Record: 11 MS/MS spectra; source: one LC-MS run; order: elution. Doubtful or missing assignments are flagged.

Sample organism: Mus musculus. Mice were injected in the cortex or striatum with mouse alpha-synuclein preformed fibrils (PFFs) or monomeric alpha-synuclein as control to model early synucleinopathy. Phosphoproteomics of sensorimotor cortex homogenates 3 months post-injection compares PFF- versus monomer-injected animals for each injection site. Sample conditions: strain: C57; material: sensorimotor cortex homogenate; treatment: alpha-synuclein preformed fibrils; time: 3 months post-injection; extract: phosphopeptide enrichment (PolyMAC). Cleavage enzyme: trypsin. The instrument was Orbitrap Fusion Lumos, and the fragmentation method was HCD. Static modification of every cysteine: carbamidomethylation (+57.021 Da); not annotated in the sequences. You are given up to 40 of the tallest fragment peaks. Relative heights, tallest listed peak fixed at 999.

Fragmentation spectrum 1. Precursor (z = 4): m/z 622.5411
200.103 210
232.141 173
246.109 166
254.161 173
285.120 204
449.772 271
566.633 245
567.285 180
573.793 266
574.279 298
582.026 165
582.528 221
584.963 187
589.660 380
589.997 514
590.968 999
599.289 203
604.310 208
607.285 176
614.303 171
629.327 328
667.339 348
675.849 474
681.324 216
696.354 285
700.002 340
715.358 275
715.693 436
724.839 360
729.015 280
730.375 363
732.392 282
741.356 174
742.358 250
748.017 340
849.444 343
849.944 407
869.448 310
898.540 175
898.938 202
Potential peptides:
  SGTGSGGSTPHISGPGPGRPSS[Phospho]KEGR (55%)
  SGTGSGGSTPHISGPGPGRPS[Phospho]SKEGR (30%)
Peak assignments, assuming the first:
y14-H3PO4^2 675.849
y17-H3PO4^2 13C 849.944
y14^2 724.839
y17-H3PO4^2 849.444
y21^3 700.002
y23^3 748.017
y15-H3PO4^2 732.392
y22^3 729.015
y13^2 681.324
b4-H2O 285.120
y17^3 599.289
y2 232.141
b3 246.109

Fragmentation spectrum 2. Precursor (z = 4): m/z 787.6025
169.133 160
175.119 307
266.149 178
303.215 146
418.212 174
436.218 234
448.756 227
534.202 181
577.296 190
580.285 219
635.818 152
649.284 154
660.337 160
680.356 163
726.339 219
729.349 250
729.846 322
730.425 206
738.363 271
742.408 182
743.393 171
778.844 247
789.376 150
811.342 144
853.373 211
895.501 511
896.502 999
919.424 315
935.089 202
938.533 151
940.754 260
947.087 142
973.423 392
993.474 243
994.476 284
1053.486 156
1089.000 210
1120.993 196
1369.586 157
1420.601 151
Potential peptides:
  KTPEGRAS[Phospho]PALGSGHHDGSGDSLEM[Oxidation]SSLDR (45%)
  KT[Phospho]PEGRASPALGSGHHDGSGDSLEM[Oxidation]SSLDR (40%)
Peak assignments, assuming the first:
y28^3 973.423
y1 175.119
y7 853.373
y22-CH4SO^2 1089.000
y22^2 1120.993
y5 577.296
y13 1369.586
y9 1053.486
b28-H2O^2 1420.601
y7-CH4SO 789.376
y15^2 811.342

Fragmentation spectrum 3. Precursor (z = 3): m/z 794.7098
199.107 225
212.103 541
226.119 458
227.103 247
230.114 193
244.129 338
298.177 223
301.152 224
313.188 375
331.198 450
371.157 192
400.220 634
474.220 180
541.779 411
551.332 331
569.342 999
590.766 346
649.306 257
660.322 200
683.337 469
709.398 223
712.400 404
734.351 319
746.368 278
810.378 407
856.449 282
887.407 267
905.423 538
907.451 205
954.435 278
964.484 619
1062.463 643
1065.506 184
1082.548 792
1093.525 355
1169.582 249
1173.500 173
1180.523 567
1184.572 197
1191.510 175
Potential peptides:
  DKTESVTSGPLSPEGSPSKS[Phospho]PSK (75%)
  DKTESVTSGPLSPEGSPSKSPS[Phospho]K (10%)
Peak assignments, assuming the first:
y11-H3PO4 1082.548
y4-H3PO4 400.220
y11 1180.523
b9 905.423
b2-H2O 226.119
y3 331.198
y11-H3PO4^2 541.779
y7 810.378
y7-H3PO4 712.400
y3-H2O 313.188
y11^2 590.766
b2 244.129
b15-H2O^2 734.351
y9-H3PO4 856.449
y9 954.435
b9-H2O 887.407
y12-H3PO4 1169.582
b2-NH3 227.103
int(PLS) 298.177
b6 660.322
b12-H2O 1184.572
int(SPEG) 371.157
b4 474.220

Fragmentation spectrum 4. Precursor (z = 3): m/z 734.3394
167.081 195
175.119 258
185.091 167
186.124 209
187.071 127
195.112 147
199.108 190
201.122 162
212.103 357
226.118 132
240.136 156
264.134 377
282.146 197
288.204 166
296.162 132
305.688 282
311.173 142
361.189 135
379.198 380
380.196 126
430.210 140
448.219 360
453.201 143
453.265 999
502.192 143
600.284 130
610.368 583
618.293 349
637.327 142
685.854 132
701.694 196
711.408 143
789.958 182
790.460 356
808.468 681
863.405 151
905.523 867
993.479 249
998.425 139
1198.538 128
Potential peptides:
  SLSPS[Phospho]PDSSTAADPPTPPQLR (40%)
  SLS[Phospho]PSPDSSTAADPPTPPQLR (25%)
  SLSPSPDSST[Phospho]AADPPTPPQLR (10%)
  SLSPSPDSS[Phospho]TAADPPTPPQLR (5%)
Peak assignments, assuming the first:
y8^2 453.265
y8 905.523
y7 808.468
y5 610.368
y7-H2O 790.460
y5^2 305.688
y1 175.119
int(SP-H2O) 167.081
int(PT) 199.108
int(SP) 185.091
y2 288.204
b2 201.122
int(PP) 195.112
int(PPT) 296.162
int(PQ) 226.118
int(AD) 187.071

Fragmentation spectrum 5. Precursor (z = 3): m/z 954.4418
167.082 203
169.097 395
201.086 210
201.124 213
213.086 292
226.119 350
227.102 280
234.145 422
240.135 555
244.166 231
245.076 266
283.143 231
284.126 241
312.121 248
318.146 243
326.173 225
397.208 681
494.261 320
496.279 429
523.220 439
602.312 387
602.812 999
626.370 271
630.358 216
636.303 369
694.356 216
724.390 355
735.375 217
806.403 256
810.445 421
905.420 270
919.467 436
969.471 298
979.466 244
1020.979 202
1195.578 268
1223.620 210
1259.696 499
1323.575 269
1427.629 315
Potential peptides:
  RPVSVSPSSS[Phospho]QEISENQYAVICSEK (50%)
  RPVSVSPSS[Phospho]SQEISENQYAVICSEK (35%)
Peak assignments, assuming the first:
b8-NH3^2 397.208
y4 523.220
b8 810.445
y5 636.303
y12 1427.629
y8 969.471
b6 626.370
y11-NH3 1323.575
y7 806.403
b18-H3PO4^2 979.466
y6 735.375
b12-H3PO4 1223.620
y18-H3PO4^2 1020.979

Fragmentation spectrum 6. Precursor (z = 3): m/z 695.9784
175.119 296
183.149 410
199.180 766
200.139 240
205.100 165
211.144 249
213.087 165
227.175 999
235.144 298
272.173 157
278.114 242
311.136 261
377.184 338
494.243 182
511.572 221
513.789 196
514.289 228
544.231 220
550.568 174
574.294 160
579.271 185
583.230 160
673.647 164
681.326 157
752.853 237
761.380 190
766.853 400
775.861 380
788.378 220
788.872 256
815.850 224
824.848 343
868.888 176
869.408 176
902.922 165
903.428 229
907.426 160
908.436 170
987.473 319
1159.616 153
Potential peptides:
  LLLPGSS[Phospho]PSS[Phospho]PEDEVKDR (35%)
  LLLPGS[Phospho]S[Phospho]PSSPEDEVKDR (20%)
  LLLPGSS[Phospho]PS[Phospho]SPEDEVKDR (10%)
  LLLPGS[Phospho]SPSS[Phospho]PEDEVKDR (10%)
Peak assignments, assuming the first:
b2 227.175
a2 199.180
y15-H3PO4^2 824.848
y8 987.473
y1 175.119
y6 761.380
y8^2 494.243

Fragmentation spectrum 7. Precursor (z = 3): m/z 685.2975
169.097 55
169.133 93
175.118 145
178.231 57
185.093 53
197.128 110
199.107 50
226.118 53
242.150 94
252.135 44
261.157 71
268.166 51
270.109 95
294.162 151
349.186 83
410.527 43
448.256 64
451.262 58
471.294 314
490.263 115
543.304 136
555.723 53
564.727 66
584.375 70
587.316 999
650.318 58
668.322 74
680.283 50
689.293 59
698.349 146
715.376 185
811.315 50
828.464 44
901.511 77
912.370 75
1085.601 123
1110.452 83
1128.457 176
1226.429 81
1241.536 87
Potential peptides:
  S[Phospho]AECLHMTSELQPSLDR (98%)
Peak assignments:
y5 587.316
y6 715.376
b10-H3PO4 1128.457
y5^2 294.162
y6-NH3 698.349
y1 175.118
y4 490.263
b3-H3PO4 270.109
int(LQ) 242.150
b11-H3PO4 1241.536
y6-H2O^2 349.186
b10 1226.429
b8-H3PO4 912.370
b10-H3PO4^2 564.727
int(QP) 226.118
int(PS) 185.093
b6-H3PO4 680.283
y7 828.464

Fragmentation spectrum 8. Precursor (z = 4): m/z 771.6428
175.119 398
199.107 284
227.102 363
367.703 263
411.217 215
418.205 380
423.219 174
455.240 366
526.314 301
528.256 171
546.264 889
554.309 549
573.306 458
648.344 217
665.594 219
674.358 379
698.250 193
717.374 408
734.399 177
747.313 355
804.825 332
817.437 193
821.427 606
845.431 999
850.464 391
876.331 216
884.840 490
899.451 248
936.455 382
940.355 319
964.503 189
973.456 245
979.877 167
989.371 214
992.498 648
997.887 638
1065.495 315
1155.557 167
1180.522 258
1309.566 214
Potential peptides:
  KQELANSSDVTLPDRPLS[Phospho]PPLTAPPTMK (50%)
  KQELANSSDVTLPDRPLSPPLT[Phospho]APPTMK (10%)
Peak assignments, assuming the first:
y5 573.306
y16-H3PO4^2 850.464
y16^2 899.451
b9 973.456
b10-NH3^2 528.256
b11-H2O 1155.557

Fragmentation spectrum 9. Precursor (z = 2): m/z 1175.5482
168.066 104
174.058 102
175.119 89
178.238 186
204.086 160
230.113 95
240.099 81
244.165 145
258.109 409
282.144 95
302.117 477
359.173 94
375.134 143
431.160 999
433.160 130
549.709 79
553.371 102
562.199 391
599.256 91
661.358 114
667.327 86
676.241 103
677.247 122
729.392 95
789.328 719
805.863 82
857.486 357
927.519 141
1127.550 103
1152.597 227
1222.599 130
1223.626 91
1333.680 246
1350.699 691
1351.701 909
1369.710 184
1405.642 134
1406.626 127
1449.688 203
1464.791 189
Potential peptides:
  [Acetyl]-MQEMNLLPTPES[Phospho]PVTRQEK (95%)
Peak assignments:
b3 431.160
y12-H3PO4 13C 1351.701
b6 789.328
y12-H3PO4 1350.699
b2 302.117
int(QE) 258.109
b4 562.199
y7 857.486
y10-H3PO4 1152.597
int(EMN) 375.134
y5 661.358
b5 676.241
b1 174.058
int(QE-CO) 230.113
int(MNL) 359.173
int(QE-H2O) 240.099

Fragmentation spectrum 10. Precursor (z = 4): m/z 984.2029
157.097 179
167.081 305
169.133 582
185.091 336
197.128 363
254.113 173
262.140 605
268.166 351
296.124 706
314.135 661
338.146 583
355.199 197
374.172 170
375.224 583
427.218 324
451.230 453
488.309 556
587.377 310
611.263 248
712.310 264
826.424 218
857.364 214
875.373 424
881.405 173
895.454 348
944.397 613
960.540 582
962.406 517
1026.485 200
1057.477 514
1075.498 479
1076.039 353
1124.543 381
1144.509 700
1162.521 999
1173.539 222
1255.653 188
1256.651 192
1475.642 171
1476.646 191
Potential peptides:
  AEHICTYSLSPSELPVASVEKDS[Phospho]PES[Phospho]PFEVIIDK (65%)
  AEHICTYSLSPSELPVAS[Phospho]VEKDSPES[Phospho]PFEVIIDK (30%)
  AEHICTYSLSPSELPVAS[Phospho]VEKDS[Phospho]PESPFEVIIDK (5%)
Peak assignments, assuming the first:
b10 1162.521
int(PSE-H2O) 296.124
b10-H2O 1144.509
int(PSE) 314.135
b8-H2O 944.397
y2 262.140
b3 338.146
y3 375.224
int(PV-CO) 169.133
y8 960.540
y4 488.309
b8 962.406
b9-H2O 1057.477
b9 1075.498
b4 451.230
b7 875.373
y20-H3PO4^2 1124.543
int(PV) 197.128
int(PVA) 268.166
int(SP) 185.091
int(PSEL) 427.218
y5 587.377
int(SP-H2O) 167.081
b6 712.310
b5 611.263
y20^2 1173.539
b7-H2O 857.364
y18-H3PO4^2 1026.485
int(PVAS) 355.199
y11-H3PO4 13C 1256.651
b13 13C 1476.646
y11-H3PO4 1255.653
int(SP-CO) 157.097
b13 1475.642
int(PFE) 374.172

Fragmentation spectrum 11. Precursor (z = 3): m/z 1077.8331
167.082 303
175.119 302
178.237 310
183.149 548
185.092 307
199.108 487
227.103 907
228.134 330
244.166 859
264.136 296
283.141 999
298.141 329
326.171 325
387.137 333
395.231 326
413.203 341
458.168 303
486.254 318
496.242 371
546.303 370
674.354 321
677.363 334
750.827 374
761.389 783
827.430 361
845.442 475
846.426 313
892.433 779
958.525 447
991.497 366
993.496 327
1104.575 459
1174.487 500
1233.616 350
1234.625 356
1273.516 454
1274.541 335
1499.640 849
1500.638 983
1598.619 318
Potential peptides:
  TPDSLIAFIPGQPSPIPEVSEES[Phospho]EEEEPK (45%)
  TPDSLIAFIPGQPSPIPEVS[Phospho]EESEEEEPK (10%)
Peak assignments, assuming the first:
int(PGQ) 283.141
y13-H3PO4 13C 1500.638
y2 244.166
y13-H3PO4 1499.640
y10-H3PO4 1174.487
b2 199.108
b8 845.442
b9 958.525
b5-H2O 496.242
b8-H2O 827.430
int(PDSL) 413.203
int(PSPI) 395.231
int(PEV) 326.171